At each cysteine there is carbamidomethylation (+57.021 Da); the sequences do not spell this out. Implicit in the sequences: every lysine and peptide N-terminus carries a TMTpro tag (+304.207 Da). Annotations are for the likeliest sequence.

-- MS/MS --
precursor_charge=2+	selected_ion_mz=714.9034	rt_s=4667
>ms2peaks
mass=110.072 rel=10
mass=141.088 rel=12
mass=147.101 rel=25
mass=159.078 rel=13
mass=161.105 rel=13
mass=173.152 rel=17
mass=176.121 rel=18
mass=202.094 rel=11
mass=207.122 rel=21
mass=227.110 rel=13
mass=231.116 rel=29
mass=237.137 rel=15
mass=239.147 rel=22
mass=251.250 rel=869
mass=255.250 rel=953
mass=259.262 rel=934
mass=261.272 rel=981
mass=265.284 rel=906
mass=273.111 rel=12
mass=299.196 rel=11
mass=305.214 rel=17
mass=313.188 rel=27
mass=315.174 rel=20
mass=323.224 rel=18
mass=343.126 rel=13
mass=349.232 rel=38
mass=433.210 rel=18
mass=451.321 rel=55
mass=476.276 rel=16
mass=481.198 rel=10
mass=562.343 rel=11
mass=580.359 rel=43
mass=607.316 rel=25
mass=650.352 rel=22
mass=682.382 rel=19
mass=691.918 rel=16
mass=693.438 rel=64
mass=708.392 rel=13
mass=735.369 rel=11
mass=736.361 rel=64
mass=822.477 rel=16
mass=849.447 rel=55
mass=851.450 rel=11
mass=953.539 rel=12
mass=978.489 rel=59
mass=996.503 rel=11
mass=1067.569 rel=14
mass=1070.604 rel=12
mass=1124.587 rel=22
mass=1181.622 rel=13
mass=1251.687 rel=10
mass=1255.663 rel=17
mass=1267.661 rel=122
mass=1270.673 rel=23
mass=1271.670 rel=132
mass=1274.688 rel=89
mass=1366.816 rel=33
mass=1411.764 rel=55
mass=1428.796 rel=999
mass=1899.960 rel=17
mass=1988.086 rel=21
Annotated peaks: 451.32 y1, 580.36 y2, 693.44 y3, 822.48 y4, 953.54 y5, 1067.57 y6, 476.28 b2, 607.32 b3, 736.36 b4, 849.45 b5, 978.49 b6, 562.34 y2-H2O, 1428.80 precursor, 305.21 whole tag
What it could be:
1. GNMELEK	fairly high
Mods: only the fixed ones
Elemental formula: C49[13C]14H107N11[15N]4O19S
Calculated mass: 1427.7939 Da
Precursor error: -1.2 ppm
Share of listed intensity explained: 20%
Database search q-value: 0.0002
Observed mass: 1427.792 Da
Stretches of unproven order: none

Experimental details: The sample was prepared from Cricetulus griseus. Experimental condition: run type: fraction series; strain: CHO-K1 GS; material: cells; extract: tryptic peptides, high pH reversed-phase fraction; fraction: fraction 2. Digestion of the proteins employed trypsin. The measurements were made on timsTOF Pro.